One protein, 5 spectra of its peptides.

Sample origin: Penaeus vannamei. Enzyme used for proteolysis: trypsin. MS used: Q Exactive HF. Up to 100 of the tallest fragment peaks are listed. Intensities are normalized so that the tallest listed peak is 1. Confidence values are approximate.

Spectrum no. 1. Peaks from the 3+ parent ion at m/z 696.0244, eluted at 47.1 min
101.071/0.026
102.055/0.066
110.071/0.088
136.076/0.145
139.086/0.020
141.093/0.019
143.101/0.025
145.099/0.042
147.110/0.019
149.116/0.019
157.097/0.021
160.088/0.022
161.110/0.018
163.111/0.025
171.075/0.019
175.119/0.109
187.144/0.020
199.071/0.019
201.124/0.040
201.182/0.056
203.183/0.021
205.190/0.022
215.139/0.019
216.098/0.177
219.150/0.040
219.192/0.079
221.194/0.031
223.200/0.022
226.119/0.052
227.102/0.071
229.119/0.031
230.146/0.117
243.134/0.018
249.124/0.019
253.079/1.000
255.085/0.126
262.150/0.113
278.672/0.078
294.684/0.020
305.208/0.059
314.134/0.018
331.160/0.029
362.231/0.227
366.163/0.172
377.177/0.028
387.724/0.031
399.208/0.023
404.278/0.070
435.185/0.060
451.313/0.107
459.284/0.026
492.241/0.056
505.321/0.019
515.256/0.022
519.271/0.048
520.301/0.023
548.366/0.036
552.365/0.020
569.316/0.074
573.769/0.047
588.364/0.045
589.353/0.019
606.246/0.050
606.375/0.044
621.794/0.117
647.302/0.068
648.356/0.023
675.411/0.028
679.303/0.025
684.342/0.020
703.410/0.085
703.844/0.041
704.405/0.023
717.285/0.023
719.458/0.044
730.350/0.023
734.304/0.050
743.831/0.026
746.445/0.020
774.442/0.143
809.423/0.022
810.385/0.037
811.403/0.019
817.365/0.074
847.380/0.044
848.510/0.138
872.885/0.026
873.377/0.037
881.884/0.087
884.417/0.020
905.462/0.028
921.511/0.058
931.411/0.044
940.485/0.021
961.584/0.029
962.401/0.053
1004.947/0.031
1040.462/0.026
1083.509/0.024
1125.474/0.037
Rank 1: (+304.21)-VTTLELYDLQNDDSR
Reliability: 99%
Lower-ranked matches: n/a
Peak identities:
* 136.076 = imm(Y)
* 262.150 = y2
* 175.119 = y1
* 404.278 = b1
* 102.055 = imm(E)
* 734.304 = y6
* 606.246 = y5
* 588.364 = b3-H2O
* 606.375 = b3
* 719.458 = b4
* 847.380 = y7
* 1125.474 = y9
* 961.584 = b6
* 377.177 = y3
* 101.071 = imm(Q)
* 717.285 = y6-NH3
* 505.321 = b2

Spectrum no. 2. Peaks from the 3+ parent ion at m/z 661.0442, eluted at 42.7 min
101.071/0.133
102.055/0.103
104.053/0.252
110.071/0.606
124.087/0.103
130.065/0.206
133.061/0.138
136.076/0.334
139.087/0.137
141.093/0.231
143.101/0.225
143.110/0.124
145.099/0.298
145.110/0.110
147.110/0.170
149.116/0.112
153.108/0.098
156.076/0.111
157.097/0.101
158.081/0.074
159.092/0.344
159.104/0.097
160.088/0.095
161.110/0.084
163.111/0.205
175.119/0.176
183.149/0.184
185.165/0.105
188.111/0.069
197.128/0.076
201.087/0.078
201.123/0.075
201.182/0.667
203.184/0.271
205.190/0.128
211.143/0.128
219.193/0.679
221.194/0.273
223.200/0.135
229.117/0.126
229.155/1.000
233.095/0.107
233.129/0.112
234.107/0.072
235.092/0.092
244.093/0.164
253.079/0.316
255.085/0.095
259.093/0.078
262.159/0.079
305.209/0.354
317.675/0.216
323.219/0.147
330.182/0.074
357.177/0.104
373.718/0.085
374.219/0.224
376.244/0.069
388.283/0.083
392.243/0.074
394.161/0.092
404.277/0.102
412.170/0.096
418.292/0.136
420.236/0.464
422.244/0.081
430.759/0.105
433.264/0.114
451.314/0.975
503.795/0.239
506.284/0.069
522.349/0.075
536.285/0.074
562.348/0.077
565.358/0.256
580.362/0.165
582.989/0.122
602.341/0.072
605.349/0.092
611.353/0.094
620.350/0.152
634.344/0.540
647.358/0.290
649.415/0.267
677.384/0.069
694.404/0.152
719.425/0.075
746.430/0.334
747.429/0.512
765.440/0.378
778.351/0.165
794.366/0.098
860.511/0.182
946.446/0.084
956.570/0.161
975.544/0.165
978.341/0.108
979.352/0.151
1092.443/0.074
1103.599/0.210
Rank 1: (+304.21)-SNQILDQIAENK(+304.21)
Reliability: 99%
Lower-ranked matches: n/a
Peak identities:
* 451.314 = y1
* 634.344 = b3
* 747.429 = b4
* 765.440 = y4
* 565.358 = y2
* 503.795 = y6++
* 374.219 = y4-H2O++
* 1103.599 = b7
* 860.511 = b5
* 975.544 = b6
* 694.404 = y3
* 101.071 = imm(Q)
* 430.759 = y5-H2O++
* 357.177 = int(LDQ)
* 102.055 = imm(E)
* 392.243 = b1
* 677.384 = y3-NH3
* 506.284 = b2

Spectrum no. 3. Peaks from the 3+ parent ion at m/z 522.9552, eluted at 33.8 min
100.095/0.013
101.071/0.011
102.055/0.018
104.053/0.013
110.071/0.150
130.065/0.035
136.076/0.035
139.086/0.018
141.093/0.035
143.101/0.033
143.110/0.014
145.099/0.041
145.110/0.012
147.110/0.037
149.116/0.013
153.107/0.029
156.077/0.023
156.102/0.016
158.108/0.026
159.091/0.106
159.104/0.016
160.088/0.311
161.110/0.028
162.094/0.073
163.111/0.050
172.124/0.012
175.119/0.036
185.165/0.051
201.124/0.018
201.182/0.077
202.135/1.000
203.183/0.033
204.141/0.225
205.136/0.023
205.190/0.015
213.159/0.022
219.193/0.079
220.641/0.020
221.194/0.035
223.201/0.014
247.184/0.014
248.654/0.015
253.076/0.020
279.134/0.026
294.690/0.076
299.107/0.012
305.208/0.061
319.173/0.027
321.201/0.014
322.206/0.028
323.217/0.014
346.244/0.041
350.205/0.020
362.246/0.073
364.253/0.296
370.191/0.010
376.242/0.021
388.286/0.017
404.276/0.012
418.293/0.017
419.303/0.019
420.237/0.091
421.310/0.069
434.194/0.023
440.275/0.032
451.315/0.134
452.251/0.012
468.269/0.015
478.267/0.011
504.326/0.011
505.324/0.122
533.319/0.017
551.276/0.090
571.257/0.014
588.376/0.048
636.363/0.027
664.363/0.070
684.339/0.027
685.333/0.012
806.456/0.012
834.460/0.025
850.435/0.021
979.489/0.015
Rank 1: (+304.21)-DMIWEHK(+304.21)
Reliability: 99%
Lower-ranked matches: n/a
Peak identities:
* 110.071 = imm(H)
* 451.315 = y1
* 159.091 = imm(W)
* 420.237 = b1
* 551.276 = b2
* 294.690 = y2++
* 664.363 = b3
* 305.208 = intact tag
* 588.376 = y2
* 636.363 = a3
* 850.435 = b4
* 350.205 = y3-H2O++
* 102.055 = imm(E)
* 979.489 = b5
* 104.053 = imm(M)
* 452.251 = y4++

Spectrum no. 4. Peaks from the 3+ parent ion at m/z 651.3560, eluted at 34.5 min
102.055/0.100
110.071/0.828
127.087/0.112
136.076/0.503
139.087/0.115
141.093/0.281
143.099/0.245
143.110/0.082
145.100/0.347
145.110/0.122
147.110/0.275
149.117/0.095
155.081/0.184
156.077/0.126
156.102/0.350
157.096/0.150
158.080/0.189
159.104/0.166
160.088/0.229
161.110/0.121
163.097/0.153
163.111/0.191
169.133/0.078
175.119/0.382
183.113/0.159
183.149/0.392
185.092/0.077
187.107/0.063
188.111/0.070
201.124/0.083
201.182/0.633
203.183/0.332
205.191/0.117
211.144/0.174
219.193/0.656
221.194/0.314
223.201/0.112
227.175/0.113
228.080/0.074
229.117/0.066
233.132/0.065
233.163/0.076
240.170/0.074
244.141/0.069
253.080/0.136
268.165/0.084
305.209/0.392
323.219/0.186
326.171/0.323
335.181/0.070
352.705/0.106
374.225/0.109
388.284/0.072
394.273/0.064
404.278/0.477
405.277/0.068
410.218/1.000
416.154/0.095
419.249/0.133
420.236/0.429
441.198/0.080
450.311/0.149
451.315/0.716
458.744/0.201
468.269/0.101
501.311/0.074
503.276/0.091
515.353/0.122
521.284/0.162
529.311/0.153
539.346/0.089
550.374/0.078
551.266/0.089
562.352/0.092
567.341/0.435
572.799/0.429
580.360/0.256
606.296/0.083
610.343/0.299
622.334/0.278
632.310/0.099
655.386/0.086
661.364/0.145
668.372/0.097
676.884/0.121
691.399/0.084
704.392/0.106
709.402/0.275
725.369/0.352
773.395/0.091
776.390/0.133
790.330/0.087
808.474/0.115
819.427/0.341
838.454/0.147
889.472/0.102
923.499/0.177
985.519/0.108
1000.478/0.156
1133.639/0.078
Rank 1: (+304.21)-VYHDPLDVEEK(+304.21)
Reliability: 99%
Lower-ranked matches: n/a
Peak identities:
* 410.218 = b4++
* 110.071 = imm(H)
* 451.315 = y1
* 136.076 = imm(Y)
* 404.278 = b1
* 567.341 = b2
* 572.799 = b7++
* 819.427 = b4
* 326.171 = int(DPL)
* 622.334 = b8++
* 709.402 = y3
* 580.360 = y2
* 458.744 = b5++
* 923.499 = y5
* 808.474 = y4
* 704.392 = b3
* 352.705 = b3++
* 102.055 = imm(E)
* 416.154 = int(YHD)
* 562.352 = y2-H2O
* 539.346 = a2
* 691.399 = y3-H2O
* 441.198 = int(DPLD)
* 1133.639 = y7

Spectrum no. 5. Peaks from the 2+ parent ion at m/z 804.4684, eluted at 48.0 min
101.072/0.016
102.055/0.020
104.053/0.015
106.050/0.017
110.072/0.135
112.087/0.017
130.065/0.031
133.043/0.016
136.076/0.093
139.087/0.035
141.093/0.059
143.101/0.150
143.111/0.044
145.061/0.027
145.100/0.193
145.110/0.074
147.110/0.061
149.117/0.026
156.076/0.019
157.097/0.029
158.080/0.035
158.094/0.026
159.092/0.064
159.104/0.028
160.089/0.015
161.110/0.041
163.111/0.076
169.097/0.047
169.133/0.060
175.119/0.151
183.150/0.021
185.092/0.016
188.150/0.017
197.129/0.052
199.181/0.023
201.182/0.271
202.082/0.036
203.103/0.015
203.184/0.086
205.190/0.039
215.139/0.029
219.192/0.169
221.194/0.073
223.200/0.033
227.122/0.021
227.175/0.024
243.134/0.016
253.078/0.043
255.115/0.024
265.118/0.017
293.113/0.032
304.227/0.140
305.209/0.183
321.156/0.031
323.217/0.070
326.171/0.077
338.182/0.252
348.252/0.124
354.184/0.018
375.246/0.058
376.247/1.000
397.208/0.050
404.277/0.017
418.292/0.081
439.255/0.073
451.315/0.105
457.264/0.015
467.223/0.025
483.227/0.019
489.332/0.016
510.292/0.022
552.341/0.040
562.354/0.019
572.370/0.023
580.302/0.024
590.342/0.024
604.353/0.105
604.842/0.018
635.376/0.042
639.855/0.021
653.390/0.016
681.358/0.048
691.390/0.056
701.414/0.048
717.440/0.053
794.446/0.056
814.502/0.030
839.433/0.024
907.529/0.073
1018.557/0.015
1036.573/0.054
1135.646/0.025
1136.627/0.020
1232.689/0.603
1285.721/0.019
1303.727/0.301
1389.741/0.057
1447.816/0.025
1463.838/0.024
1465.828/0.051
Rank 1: (+304.21)-APVEIITIEYR
Reliability: 99%
Lower-ranked matches: n/a
Peak identities:
* 376.247 = b1
* 1232.689 = y10
* 338.182 = y2
* 175.119 = y1
* 348.252 = a1
* 136.076 = imm(Y)
* 326.171 = int(PVE)
* 439.255 = int(PVEI)
* 907.529 = y7
* 794.446 = y6
* 1036.573 = y8
* 681.358 = y5
* 701.414 = b4
* 552.341 = int(PVEII)
* 321.156 = y2-NH3
* 814.502 = b5
* 158.094 = y1-NH3
* 467.223 = y3
* 1135.646 = y9
* 580.302 = y4
* 572.370 = b3
* 102.055 = imm(E)
* 112.087 = imm(R-NH3)
* 653.390 = int(PVEIIT)
* 1018.557 = y8-H2O
* 457.264 = int(EIIT)

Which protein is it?
Vitellogenin domain-containing protein (C7M84_007465, A0A423TC99).